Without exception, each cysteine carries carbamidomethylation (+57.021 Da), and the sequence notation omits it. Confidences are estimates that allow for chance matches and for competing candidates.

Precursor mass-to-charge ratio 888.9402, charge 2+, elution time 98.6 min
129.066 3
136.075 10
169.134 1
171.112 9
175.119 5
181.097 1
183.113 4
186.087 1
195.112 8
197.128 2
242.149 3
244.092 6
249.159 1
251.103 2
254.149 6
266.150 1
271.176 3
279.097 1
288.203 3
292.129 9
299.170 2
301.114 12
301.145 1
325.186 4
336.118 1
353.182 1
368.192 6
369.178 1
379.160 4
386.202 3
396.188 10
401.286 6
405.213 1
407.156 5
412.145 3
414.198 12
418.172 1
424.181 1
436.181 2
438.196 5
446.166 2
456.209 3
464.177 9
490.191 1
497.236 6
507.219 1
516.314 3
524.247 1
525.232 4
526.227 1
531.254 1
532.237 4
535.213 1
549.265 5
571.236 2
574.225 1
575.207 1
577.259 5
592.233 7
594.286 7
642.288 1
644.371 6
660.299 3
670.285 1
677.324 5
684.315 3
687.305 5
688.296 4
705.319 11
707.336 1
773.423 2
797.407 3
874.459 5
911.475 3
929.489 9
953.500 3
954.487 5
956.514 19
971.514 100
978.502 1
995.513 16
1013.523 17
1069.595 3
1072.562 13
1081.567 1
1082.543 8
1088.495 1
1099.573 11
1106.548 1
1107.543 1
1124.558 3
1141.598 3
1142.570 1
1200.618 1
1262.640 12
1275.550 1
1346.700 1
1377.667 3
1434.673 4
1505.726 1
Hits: {"IGAGDYQTPEQDILRT": "50%", "IGAGDYQPTEQDILRT": "25%"}
These differ by one swap of neighbours.
Fragment assignments, taking the likeliest candidate:
874.459: y7
971.514: y8 +P
1072.562: y9 +T
1200.618: y10 +Q
171.112: b2 +IG
242.149: b3 +A
299.170: b4 +G
414.198: b5 +D
577.259: b6 +Y
705.319: b7 +Q
1275.550: b12
953.500: y8-H2O
954.487: y8-NH3
396.188: b5-H2O
687.305: b7-H2O
688.296: b7-NH3
271.176: a4
386.202: a5
549.265: a6
677.324: a7
186.087: internal GAG
244.092: internal AGD
301.114: internal GAGD
336.118: internal GDY
407.156: internal DYQ
456.209: internal QTPE
464.177: internal GDYQ
136.075: immonium Y

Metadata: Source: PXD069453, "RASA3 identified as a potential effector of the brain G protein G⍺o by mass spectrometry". Sample origin: Mus musculus. Recorded for this sample: material: whole brain lysate immunoprecipitate; treatment: anti-Gαo IP, GTPγS; dose: 100 µM nucleotide; extract: gel plug in-gel tryptic digest. Digestion of the proteins employed trypsin. MS2 spectra: HCD, acquired on Q Exactive Plus.